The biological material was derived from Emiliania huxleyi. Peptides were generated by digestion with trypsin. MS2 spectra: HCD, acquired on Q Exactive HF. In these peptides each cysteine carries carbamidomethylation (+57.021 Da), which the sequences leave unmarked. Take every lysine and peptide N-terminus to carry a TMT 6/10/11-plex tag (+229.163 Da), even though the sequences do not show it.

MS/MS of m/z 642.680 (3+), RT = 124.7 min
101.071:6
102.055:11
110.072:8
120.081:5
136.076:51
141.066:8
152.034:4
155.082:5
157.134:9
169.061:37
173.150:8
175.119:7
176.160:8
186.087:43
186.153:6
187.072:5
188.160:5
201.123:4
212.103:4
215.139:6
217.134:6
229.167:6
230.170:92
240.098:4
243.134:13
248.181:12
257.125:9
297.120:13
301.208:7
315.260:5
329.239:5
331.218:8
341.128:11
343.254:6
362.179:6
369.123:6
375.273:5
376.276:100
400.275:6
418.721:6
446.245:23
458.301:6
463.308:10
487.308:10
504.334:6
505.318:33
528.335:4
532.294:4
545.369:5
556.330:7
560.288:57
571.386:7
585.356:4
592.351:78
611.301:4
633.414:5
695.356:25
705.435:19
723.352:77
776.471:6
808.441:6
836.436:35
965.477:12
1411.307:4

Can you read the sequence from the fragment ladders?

The neutral mass calculated from the precursor m/z 642.680 and charge 3+ is 1925.018 Da.

y series (read from the C-terminus; start 19.018, water plus a proton):
y1 376.276: +357.258 = K(+229.16)
y2 505.318: +129.042 = E
y3 592.351: +87.033 = S
y4 705.435: +113.084 = L/I
y5 776.471: +71.036 = A
Gap between the last y ion and the whole peptide (MH+): 1149.55 = an unassigned stretch

b ladder (N-terminus first), start = proton (1.007):
b1 331.218: +330.211 = T with the terminal +229.16
b2 446.245: +115.027 = D
b3 560.288: +114.043 = N
b4 723.352: +163.064 = Y
b5 836.436: +113.084 = L/I
b6 965.477: +129.041 = E

Given the precursor mass, the b ion at 965.477 and the y ion at 776.471 break bonds that are 185.08 apart: possibly A + N, or G + Q (order not shown)

That gives TDNYLE{185.08}ALSEK; these steps do not settle the rest. Mass does not tell L from I, so L stands for either.

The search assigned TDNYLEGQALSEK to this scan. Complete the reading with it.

185.08: GQ, 185.080 by calculation
The whole peptide comes to 1925.015 Da, against 1925.018 measured.

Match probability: 99%
Annotated peaks:
101.071	Imm-Q
102.055	Imm-E
136.076	Imm-Y
169.061	internal EG-H2O
186.087	internal GQ
187.072	internal EG
201.123	internal LS
215.139	internal LE-CO
230.170	whole tag
243.134	internal LE
257.125	internal GQA
331.218	b1
376.276	y1
446.245	b2
487.308	y2-H2O
505.318	y2
532.294	a3
560.288	b3
592.351	y3
695.356	a4
705.435	y4
723.352	b4
776.471	y5
808.441	a5
836.436	b5
965.477	b6